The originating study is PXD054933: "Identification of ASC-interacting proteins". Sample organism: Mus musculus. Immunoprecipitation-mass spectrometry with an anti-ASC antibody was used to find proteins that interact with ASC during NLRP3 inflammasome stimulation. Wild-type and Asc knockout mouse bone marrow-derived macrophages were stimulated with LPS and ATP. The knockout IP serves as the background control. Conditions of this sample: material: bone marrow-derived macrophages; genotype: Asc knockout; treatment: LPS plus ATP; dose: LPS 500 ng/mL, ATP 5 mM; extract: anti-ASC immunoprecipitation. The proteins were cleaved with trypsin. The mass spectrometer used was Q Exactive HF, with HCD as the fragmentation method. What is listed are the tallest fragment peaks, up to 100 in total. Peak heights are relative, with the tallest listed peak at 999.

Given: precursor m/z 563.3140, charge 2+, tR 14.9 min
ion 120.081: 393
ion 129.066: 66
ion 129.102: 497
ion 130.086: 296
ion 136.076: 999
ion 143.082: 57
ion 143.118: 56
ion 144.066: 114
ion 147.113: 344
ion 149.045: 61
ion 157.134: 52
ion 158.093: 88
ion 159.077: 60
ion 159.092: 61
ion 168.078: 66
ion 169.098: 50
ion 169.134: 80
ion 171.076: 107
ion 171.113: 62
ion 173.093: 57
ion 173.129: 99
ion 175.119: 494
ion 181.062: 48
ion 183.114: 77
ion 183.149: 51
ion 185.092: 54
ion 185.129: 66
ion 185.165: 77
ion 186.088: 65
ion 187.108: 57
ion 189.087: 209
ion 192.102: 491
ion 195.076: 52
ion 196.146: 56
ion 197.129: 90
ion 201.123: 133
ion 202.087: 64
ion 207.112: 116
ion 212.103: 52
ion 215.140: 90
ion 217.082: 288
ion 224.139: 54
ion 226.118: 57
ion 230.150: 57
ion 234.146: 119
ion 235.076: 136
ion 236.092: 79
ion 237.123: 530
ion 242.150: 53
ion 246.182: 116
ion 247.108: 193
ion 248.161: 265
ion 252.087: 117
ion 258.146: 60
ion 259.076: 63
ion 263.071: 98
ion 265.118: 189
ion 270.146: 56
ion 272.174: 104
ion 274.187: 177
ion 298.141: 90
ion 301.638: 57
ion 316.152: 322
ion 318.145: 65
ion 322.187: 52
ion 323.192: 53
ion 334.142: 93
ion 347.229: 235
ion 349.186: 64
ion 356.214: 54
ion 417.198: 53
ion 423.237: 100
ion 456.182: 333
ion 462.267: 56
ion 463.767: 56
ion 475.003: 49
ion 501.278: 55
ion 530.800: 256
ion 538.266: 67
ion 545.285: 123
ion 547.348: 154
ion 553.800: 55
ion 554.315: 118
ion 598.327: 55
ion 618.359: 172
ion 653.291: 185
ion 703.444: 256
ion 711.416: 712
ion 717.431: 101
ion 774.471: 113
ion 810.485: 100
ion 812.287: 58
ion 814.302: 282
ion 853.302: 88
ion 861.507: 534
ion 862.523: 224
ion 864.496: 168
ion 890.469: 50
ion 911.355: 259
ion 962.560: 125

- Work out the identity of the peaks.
  136.076: Imm-Y | 861.507: y9+ | 237.123: a2+ | 129.102: y1-H2O+ | 147.113: y1+ | 130.086: y1-NH3+ | 703.444: y7+ | 347.229: y3+ | 247.108: b2-H2O+ | 265.118: b2+ | 547.348: y5+ | 962.560: y10+ | 554.315: parent-H2O++ | 246.182: y2+ | 774.471: y8+ | 334.142: b3-H2O+

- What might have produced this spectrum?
  YTSAGVSITVK
P(correct): 0.99
Could also be: none found

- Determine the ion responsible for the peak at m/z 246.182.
  It is y2+ at m/z 246.182: the last 2 residues (VK), charge 1+.

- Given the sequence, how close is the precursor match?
  The mass error is +5.1 ppm, as the calculated m/z is 563.3111.